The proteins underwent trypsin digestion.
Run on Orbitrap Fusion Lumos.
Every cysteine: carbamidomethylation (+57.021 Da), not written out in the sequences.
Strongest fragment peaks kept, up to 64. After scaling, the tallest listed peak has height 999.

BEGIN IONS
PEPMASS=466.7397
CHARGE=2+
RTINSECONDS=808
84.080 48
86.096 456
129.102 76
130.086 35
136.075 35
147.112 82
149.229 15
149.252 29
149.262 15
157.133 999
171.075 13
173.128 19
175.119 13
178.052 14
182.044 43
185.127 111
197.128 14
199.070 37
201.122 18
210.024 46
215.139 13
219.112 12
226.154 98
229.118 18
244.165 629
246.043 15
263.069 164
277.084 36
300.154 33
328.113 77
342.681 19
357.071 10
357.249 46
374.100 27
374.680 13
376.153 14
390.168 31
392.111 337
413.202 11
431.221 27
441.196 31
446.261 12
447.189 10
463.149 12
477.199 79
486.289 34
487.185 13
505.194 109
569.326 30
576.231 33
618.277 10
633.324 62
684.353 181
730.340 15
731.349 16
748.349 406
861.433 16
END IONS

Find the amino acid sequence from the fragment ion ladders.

For the precursor at m/z 466.7397 in charge state 2+, the neutral mass is 931.465 Da.

y series (read from the C-terminus; start 19.018, water plus a proton):
y1 147.112: +128.094 = K
y2 244.165: +97.053 = P
y3 357.249: +113.084 = L/I
y4 486.289: +129.040 = E
y5 633.324: +147.035 = M(+15.99)
y6 748.349: +115.025 = D
y7 861.433: +113.084 = L/I
Step from the final y ion to the whole peptide (MH+): 71.04 = A

Reading the b ions from the N-terminus, with a proton (1.007) as the start:
b2 185.127: +184.120 = a gap that could be A + L/I
b3 300.154: +115.027 = D
b4 447.189: +147.035 = M(+15.99)
b5 576.231: +129.042 = E
Difference between MH+ less water and the last b ion: 338.23 = residues left unassigned

Matched peptide: AIDM[Oxidation]EIPK. Calculated mass: 931.468 Da. Telling L from I takes more than these masses.

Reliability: 99%
Assignments:
84.080: immonium K-NH3
86.096: immonium L/I
129.102: y1-H2O+
130.086: y1-NH3+
147.112: y1+
157.133: a2+
185.127: b2+
201.122: int(ID-CO)
226.154: y2-H2O+
229.118: int(ID)
244.165: y2+
263.069: int(DM[Oxidation])
277.084: int(M[Oxidation]E)
300.154: b3+
342.681: y6-CH4SO++
357.249: y3+
374.100: int(DM[Oxidation]E-H2O)
374.680: y6++
376.153: int(IDM[Oxidation])
390.168: int(M[Oxidation]EI)
392.111: int(DM[Oxidation]E)
431.221: y7++
447.189: b4+
486.289: y4+
505.194: int(IDM[Oxidation]E)
569.326: y5-CH4SO+
576.231: b5+
633.324: y5+
684.353: y6-CH4SO+
730.340: y6-H2O+
748.349: y6+
861.433: y7+